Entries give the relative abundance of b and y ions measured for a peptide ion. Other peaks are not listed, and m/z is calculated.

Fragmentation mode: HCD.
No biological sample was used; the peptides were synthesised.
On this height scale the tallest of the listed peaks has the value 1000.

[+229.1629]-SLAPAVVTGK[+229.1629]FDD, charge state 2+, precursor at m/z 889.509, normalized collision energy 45
317.202;1000 [b(1)]
430.286;720 [b(2)]
501.323;520 [b(3)]
598.376;60 [b(4)]
669.413;220 [b(5)]
753.398;40 [y(4)]
768.482;90 [b(6)]
810.419;100 [y(5)]
867.550;20 [b(7)]
911.467;100 [y(6)]
1010.536;50 [y(7)]
1109.604;10 [y(8)]
1180.641;20 [y(9)]
1277.694;20 [y(10)]

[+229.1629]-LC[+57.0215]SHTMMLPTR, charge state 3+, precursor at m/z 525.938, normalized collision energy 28
175.119;180 [y(1)]
343.254;60 [b(1)]
364.192;770 [b(4)^2]
373.219;470 [y(3)]
414.715;1000 [b(5)^2]
480.236;390 [b(6)^2]
486.303;350 [y(4)]
503.285;110 [b(2)]
545.756;380 [b(7)^2]
590.317;370 [b(3)]
602.298;150 [b(8)^2]
617.344;870 [y(5)]
701.348;50 [b(10)^2]
727.376;180 [b(4)]
748.384;800 [y(6)]
828.424;40 [b(5)]
849.432;690 [y(7)]

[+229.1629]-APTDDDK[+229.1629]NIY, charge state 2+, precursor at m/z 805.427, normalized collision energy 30
301.207;1000 [b(1)]
499.308;30 [b(3)]
601.327;100 [b(7)^2]
614.335;310 [b(4)]
655.327;130 [y(9)^2]
658.348;500 [b(8)^2]
714.890;440 [b(9)^2]
729.362;200 [b(5)]
766.466;410 [y(4)]
844.389;290 [b(6)]
881.493;180 [y(5)]
996.520;180 [y(6)]
1111.547;40 [y(7)]
1212.595;20 [y(8)]
1309.647;270 [y(9)]

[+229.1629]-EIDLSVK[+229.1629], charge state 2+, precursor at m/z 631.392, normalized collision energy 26
359.213;400 [b(1)]
376.276;320 [y(1)]
472.297;260 [b(2)]
475.344;90 [y(2)]
562.376;180 [y(3)]
587.324;1000 [b(3)]
675.460;840 [y(4)]
700.408;120 [b(4)]
787.440;150 [b(5)]
790.487;200 [y(5)]
886.508;130 [b(6)]
903.571;260 [y(6)]

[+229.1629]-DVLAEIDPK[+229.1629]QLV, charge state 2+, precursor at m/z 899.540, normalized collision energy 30
345.197;150 [b(1)]
444.266;170 [b(2)]
557.350;190 [b(3)]
628.387;130 [b(4)]
720.429;60 [b(9)^2]
757.429;170 [b(5)]
784.458;220 [b(10)^2]
813.540;1000 [y(5)]
841.000;340 [b(11)^2]
870.513;110 [b(6)]
928.567;120 [y(6)]
985.540;880 [b(7)]
1041.651;80 [y(7)]
1170.693;60 [y(8)]
1241.730;110 [y(9)]
1354.814;70 [y(10)]
1453.883;40 [y(11)]

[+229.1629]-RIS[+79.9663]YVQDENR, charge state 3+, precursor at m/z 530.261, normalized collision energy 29
175.119;320 [y(1)]
193.639;160 [b(1)^2]
250.181;70 [b(2)^2]
289.162;1000 [y(2)]
331.149;60 [y(5)^2]
333.681;370 [b(3)^2]
380.683;40 [y(6)^2]
386.271;50 [b(1)]
415.212;50 [b(4)^2]
418.204;780 [y(3)]
464.746;580 [b(5)^2]
499.355;40 [b(2)]
528.776;380 [b(6)^2]
533.231;480 [y(4)]
586.289;650 [b(7)^2]
650.810;350 [b(8)^2]
661.290;870 [y(5)]
707.832;60 [b(9)^2]
760.358;260 [y(6)]
923.422;260 [y(7)]

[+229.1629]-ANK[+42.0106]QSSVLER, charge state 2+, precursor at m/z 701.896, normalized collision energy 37
175.119;1000 [y(1)]
301.207;270 [b(1)]
304.162;70 [y(2)]
400.727;110 [b(5)^2]
415.250;150 [b(2)]
417.246;100 [y(3)]
444.243;20 [b(6)^2]
493.777;10 [b(7)^2]
516.314;40 [y(4)]
585.356;190 [b(3)]
603.346;70 [y(5)]
690.378;130 [y(6)]
713.414;210 [b(4)]
800.446;120 [b(5)]
818.437;90 [y(7)]
887.478;230 [b(6)]
986.547;210 [b(7)]
988.542;70 [y(8)]
1099.631;120 [b(8)]
1102.585;160 [y(9)]
1228.673;180 [b(9)]

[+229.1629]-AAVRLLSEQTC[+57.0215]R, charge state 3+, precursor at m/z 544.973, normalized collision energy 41
175.119;862 [y(1)]
301.207;230 [b(1)]
314.211;460 [b(4)^2]
335.150;149 [y(2)]
370.753;46 [b(5)^2]
372.244;701 [b(2)]
427.295;92 [b(6)^2]
436.197;195 [y(3)]
470.811;172 [b(7)^2]
471.313;575 [b(3)]
535.332;655 [b(8)^2]
564.256;471 [y(4)]
581.803;46 [y(9)^2]
599.361;494 [b(9)^2]
631.338;46 [y(10)^2]
649.885;195 [b(10)^2]
666.856;126 [y(11)^2]
693.298;287 [y(5)]
729.900;218 [b(11)^2]
780.331;1000 [y(6)]
893.415;586 [y(7)]
1006.499;425 [y(8)]
1069.657;69 [b(8)]
1197.715;23 [b(9)]

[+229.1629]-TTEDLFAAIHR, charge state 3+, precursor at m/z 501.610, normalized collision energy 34
156.593;20 [y(2)^2]
175.119;150 [y(1)]
213.135;30 [y(3)^2]
248.653;50 [y(4)^2]
284.172;80 [y(5)^2]
312.178;140 [y(2)]
331.218;30 [b(1)]
357.706;70 [y(6)^2]
414.248;20 [y(7)^2]
425.262;190 [y(3)]
432.266;50 [b(2)]
496.299;470 [y(4)]
561.308;110 [b(3)]
567.336;690 [y(5)]
676.335;1000 [b(4)]
714.405;280 [y(6)]
789.419;600 [b(5)]
827.489;10 [y(7)]
936.488;70 [b(6)]
1007.525;20 [b(7)]
1078.562;20 [b(8)]

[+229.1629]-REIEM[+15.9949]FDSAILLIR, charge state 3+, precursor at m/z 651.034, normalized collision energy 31
175.119;780 [y(1)]
193.639;40 [b(1)^2]
258.161;210 [b(2)^2]
288.203;110 [y(2)]
314.231;10 [y(5)^2]
314.703;50 [b(3)^2]
379.224;520 [b(4)^2]
386.271;20 [b(1)]
401.287;220 [y(3)]
452.742;210 [b(5)^2]
514.371;470 [y(4)]
526.276;110 [b(6)^2]
583.789;940 [b(7)^2]
597.831;10 [y(10)^2]
627.305;190 [b(8)^2]
627.455;370 [y(5)]
662.824;400 [b(9)^2]
698.492;290 [y(6)]
719.366;620 [b(10)^2]
757.441;80 [b(4)]
775.908;570 [b(11)^2]
785.524;1000 [y(7)]
832.450;260 [b(12)^2]
888.992;90 [b(13)^2]
900.551;380 [y(8)]
904.476;20 [b(5)]
1047.620;220 [y(9)]
1166.571;20 [b(7)]
1194.655;60 [y(10)]
1323.698;10 [y(11)]
1324.641;40 [b(9)]
1436.782;20 [y(12)]
1550.809;20 [b(11)]

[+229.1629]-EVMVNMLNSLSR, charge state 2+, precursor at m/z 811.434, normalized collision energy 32
175.119;494 [y(1)]
262.151;82 [y(2)]
345.201;35 [y(6)^2]
359.213;1000 [b(1)]
375.235;47 [y(3)]
458.281;635 [b(2)]
462.267;94 [y(4)]
576.310;141 [y(5)]
589.322;588 [b(3)]
688.390;412 [b(4)]
689.394;235 [y(6)]
820.435;153 [y(7)]
933.474;459 [b(6)]
934.477;635 [y(8)]
1033.546;318 [y(9)]
1046.558;259 [b(7)]
1160.600;141 [b(8)]
1164.586;565 [y(10)]
1263.655;506 [y(11)]
1360.717;35 [b(10)]

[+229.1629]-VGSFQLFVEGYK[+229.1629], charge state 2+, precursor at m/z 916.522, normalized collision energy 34
329.239;730 [b(1)]
376.276;670 [y(1)]
386.260;280 [b(2)]
473.292;330 [b(3)]
539.339;210 [y(2)]
596.361;1000 [y(3)]
620.361;310 [b(4)]
725.403;710 [y(4)]
748.419;700 [b(5)]
824.472;470 [y(5)]
861.503;590 [b(6)]
971.540;610 [y(6)]
1008.572;550 [b(7)]
1084.624;310 [y(7)]
1107.640;360 [b(8)]
1212.683;170 [y(8)]
1236.683;410 [b(9)]
1293.704;130 [b(10)]
1359.751;80 [y(9)]
1446.783;90 [y(10)]
1456.767;120 [b(11)]
1503.804;290 [y(11)]

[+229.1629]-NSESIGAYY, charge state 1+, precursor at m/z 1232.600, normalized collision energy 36
344.213;310 [b(1)]
431.245;260 [b(2)]
560.288;890 [b(3)]
647.320;1000 [b(4)]
760.404;220 [b(5)]
817.425;700 [b(6)]
888.462;250 [b(7)]

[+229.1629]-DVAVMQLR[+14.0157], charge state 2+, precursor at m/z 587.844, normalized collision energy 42
189.135;1000 [y(1)]
302.219;160 [y(2)]
345.197;510 [b(1)]
444.266;260 [b(2)]
515.303;680 [b(3)]
561.318;60 [y(4)]
614.371;810 [b(4)]
660.386;70 [y(5)]
731.423;160 [y(6)]
745.412;320 [b(5)]
830.492;260 [y(7)]
873.470;180 [b(6)]